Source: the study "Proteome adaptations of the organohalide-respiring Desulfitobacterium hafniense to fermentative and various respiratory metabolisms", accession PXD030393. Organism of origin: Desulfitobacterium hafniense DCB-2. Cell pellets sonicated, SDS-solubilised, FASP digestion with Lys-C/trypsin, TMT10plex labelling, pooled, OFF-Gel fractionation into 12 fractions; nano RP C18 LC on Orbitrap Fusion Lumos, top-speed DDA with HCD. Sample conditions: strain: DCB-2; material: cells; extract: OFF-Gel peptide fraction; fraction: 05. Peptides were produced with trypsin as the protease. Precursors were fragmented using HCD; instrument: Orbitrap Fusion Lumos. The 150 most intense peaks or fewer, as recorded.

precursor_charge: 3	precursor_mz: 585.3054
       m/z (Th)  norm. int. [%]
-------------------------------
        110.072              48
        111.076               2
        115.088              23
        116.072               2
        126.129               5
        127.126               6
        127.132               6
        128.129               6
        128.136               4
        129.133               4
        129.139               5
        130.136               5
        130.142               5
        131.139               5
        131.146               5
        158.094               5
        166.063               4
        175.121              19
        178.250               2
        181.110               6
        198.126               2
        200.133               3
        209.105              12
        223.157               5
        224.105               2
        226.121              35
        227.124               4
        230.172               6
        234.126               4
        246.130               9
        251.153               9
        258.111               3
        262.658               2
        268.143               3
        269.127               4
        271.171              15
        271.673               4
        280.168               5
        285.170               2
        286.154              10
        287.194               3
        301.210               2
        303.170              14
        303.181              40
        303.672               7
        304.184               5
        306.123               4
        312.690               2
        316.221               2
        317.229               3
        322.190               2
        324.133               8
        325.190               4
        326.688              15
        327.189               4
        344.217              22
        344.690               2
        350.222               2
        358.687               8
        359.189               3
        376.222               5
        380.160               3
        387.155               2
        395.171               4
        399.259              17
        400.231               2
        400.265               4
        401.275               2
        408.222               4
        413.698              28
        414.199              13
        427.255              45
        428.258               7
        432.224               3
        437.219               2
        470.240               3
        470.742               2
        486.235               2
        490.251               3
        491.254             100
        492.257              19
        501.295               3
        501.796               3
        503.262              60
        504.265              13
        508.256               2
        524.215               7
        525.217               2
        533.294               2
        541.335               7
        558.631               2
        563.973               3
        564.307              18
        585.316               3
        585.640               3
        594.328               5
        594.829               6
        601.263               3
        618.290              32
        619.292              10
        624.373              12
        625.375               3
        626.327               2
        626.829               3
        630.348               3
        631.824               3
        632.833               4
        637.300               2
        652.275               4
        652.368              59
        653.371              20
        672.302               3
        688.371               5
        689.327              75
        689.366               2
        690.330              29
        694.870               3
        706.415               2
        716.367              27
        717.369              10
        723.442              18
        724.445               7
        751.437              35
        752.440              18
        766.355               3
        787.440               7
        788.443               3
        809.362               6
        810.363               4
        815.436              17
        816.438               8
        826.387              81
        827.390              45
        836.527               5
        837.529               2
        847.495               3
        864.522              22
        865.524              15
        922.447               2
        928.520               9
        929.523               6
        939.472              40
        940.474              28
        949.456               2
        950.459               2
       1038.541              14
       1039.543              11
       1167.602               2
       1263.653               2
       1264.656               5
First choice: (tmt)-GGM(ox)PQVLHADAEQR (near certain)
Modifications: a TMT 6/10/11-plex tag on the N-terminus and oxidation on M3 | Calculated monoisotopic mass: 1752.8780 Da | Precursor mass error: +9.3 ppm | Intensity explained: 79% | Bond coverage: 12 of 13 | From protein: GTP-binding protein (Dhaf_4096, B8FTL3) | Residues: 175-188 | Taxon: Desulfitobacterium hafniense | Stretches of unproven order: P4-Q5
Assigned peaks: 491.254: b3 | 826.387: y7 | 689.327: y6 | 503.262: y4 | 652.368: b5-CH4SO | 110.072: imm(H) | 427.255: b3-CH4SO | 827.390: y7 isotope | 303.181: y2 | 939.472: y8 | 751.437: b6-CH4SO | 226.121: internal PQ | 618.290: y5 | 690.330: y6 isotope | 940.474: y8 isotope | 413.698: y7^2+ | 716.367: b5 | 344.217: b2 | 864.522: b7-CH4SO | 653.371: b5-CH4SO isotope | 492.257: b3 isotope | 175.121: y1 | 752.440: b6-CH4SO isotope | 815.436: b6 | 865.524: b7-CH4SO isotope | 1038.541: y9 | 414.199: y7^2+ isotope | 504.265: y4 isotope | 209.105: internal HA | 1039.543: y9 isotope | 286.154: y2-NH3 | 619.292: y5 isotope | 717.369: b5 isotope | 928.520: b7 | 251.153: internal LH | 816.438: b6 isotope | 324.133: internal HAD | 428.258: b3-CH4SO isotope | 787.440: a6 | 809.362: y7-NH3 | 929.523: b7 isotope | 181.110: internal HA-CO | 128.129: reporter ion | 230.172: whole tag | 127.132: reporter ion | 127.126: reporter ion | 126.129: reporter ion | 688.371: a5 | 130.142: reporter ion | 158.094: y1-NH3 | 223.157: internal LH-CO | 304.184: y2 isotope | 129.139: reporter ion | 131.146: reporter ion | 131.139: reporter ion | 130.136: reporter ion | 129.133: reporter ion | 128.136: reporter ion | 395.171: internal HADA | 325.190: internal PQV | 810.363: y7-NH3 isotope | 227.124: internal PQ isotope | 601.263: y5-NH3 | 788.443: a6 isotope | 432.224: y3 | 563.973: prec-CH4SO^3+ | 626.829: b10^2+ isotope | 287.194: b1 | 258.111: internal EQ | 470.240: y8^2+ | 672.302: y6-NH3 | 470.742: y8^2+ isotope | 1263.653: y11 | 350.222: internal VLH | 322.190: internal LHA | 486.235: y4-NH3 | 111.076: imm(H) isotope | 285.170: y2-H2O | 437.219: internal LHAD | 922.447: y8-NH3 | 387.155: internal ADAE | 198.126: internal PQ-CO | 626.327: b10^2+ | 316.221: a2 | 533.294: b8^2+